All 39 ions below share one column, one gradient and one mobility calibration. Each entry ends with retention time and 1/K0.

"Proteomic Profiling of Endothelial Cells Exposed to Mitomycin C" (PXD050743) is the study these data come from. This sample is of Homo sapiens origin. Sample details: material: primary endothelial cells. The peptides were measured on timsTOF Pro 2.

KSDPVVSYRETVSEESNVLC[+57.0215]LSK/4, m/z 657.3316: 34.6 min, 1/K0 0.917
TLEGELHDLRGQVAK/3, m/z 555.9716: 25.4 min, 1/K0 0.837
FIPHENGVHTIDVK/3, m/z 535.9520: 18.5 min, 1/K0 0.844
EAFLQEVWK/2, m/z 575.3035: 44.9 min, 1/K0 0.885
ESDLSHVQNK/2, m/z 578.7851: 6.8 min, 1/K0 0.892
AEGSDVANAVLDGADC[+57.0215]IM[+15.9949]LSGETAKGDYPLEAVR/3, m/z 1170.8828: 52.7 min, 1/K0 1.165
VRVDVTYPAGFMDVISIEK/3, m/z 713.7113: 55.9 min, 1/K0 0.875
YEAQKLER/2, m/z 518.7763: 7.6 min, 1/K0 0.860
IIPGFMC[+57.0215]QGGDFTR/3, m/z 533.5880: 41.4 min, 1/K0 0.782
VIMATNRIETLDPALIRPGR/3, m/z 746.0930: 41.3 min, 1/K0 0.993
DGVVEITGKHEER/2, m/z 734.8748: 11.1 min, 1/K0 1.005
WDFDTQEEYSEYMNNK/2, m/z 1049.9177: 38.5 min, 1/K0 1.144
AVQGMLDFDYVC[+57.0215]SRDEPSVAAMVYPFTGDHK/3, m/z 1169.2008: 57.2 min, 1/K0 1.174
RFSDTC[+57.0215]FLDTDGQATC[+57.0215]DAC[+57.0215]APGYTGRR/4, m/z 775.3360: 28.1 min, 1/K0 1.005
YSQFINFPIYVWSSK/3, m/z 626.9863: 60.6 min, 1/K0 0.876
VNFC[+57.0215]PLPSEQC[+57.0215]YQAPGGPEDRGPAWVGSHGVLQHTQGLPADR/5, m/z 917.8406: 41.7 min, 1/K0 1.056
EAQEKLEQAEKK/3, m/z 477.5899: 6.4 min, 1/K0 0.761
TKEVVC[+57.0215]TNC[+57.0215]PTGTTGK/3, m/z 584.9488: 8.9 min, 1/K0 0.819
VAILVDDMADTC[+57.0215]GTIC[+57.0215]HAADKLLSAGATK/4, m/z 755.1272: 56.5 min, 1/K0 0.939
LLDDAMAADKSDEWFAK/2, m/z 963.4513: 39.8 min, 1/K0 1.139
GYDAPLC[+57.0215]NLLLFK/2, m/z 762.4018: 59.7 min, 1/K0 1.026
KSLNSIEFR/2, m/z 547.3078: 17.6 min, 1/K0 0.889
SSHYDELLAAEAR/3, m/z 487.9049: 22.2 min, 1/K0 0.779
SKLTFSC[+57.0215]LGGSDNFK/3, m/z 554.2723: 29.9 min, 1/K0 0.768
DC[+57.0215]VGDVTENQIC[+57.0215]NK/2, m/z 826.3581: 16.3 min, 1/K0 1.019
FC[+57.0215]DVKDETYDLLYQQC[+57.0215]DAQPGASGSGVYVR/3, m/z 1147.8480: 42.9 min, 1/K0 1.061
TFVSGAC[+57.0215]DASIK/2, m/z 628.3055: 18.6 min, 1/K0 0.901
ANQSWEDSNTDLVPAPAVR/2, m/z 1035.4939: 35.3 min, 1/K0 1.164
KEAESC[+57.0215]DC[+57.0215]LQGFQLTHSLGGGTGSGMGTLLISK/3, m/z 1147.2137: 49.5 min, 1/K0 1.113
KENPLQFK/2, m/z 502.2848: 14.9 min, 1/K0 0.828
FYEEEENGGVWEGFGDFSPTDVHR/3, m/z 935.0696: 50.0 min, 1/K0 0.964
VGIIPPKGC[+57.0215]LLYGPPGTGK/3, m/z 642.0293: 39.9 min, 1/K0 0.842
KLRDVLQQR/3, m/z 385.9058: 10.7 min, 1/K0 0.708
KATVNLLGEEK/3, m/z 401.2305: 17.4 min, 1/K0 0.696
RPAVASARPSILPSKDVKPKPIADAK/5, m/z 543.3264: 17.5 min, 1/K0 0.892
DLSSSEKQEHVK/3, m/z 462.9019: 6.6 min, 1/K0 0.769
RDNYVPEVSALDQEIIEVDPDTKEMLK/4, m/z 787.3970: 53.7 min, 1/K0 1.002
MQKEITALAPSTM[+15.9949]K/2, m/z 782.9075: 18.1 min, 1/K0 1.037
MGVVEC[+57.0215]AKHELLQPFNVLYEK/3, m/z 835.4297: 52.7 min, 1/K0 1.011